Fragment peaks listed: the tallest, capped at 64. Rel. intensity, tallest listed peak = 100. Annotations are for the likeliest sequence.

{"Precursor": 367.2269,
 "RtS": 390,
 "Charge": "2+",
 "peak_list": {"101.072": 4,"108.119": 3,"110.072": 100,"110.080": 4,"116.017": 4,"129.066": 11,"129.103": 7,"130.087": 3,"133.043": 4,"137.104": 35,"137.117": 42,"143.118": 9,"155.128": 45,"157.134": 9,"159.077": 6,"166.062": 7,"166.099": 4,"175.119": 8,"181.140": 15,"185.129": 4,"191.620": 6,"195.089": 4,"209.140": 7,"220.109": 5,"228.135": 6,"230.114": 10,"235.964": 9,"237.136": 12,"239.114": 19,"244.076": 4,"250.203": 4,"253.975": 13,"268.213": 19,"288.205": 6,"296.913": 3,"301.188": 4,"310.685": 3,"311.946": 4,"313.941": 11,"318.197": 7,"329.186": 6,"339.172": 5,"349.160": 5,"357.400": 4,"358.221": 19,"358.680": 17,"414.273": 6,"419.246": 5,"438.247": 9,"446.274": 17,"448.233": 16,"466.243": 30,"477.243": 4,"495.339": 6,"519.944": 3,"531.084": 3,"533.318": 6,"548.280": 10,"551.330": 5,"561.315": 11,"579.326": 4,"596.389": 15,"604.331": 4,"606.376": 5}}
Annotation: 110.07 [H immonium], 155.13 [y1], 137.12 [y1-H2O], 466.24 [b5], 239.11 [b2], 358.22 [p-H2O(2+)], 268.21 [y2], 448.23 [b5-H2O], 596.39 [y6], 561.32 [b6-H2O], 129.07 [int(GA)], 230.11 [int(TGA)], 438.25 [a5], 329.19 [int(TGAV)], 159.08 [int(TG)], 228.14 [int(GAV)], 495.34 [y5], 551.33 [a6], 349.16 [b4-H2O], 250.20 [y2-H2O], 101.07 [int(GA-CO)], 579.33 [b6]
ID: HTGAVLK[+8.0142] (0.95)
Formula: C26[13C]6H56N8[15N]2O9
Explained intensity: 57%
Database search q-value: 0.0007
From protein: Dolichyl-diphosphooligosaccharide--protein glycosyltransferase subunit 1 (RPN1, P04843)
Residues: 252-258
Precursor neutral mass: 732.439 Da
Order taken from the database: G3-V5

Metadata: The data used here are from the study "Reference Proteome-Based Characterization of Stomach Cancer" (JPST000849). The sample is from Homo sapiens. Gastric cancer cell lysates mixed with a heavy SILAC-labelled reference proteome, digested, peptides fractionated, and fractions analysed by LC-MS/MS on a Q Exactive. Conditions of this sample: strain: MKN-74; material: cells; health: stomach cancer; fraction: fraction 7. Digestion enzyme: trypsin. Instrument and fragmentation method: Q Exactive, HCD.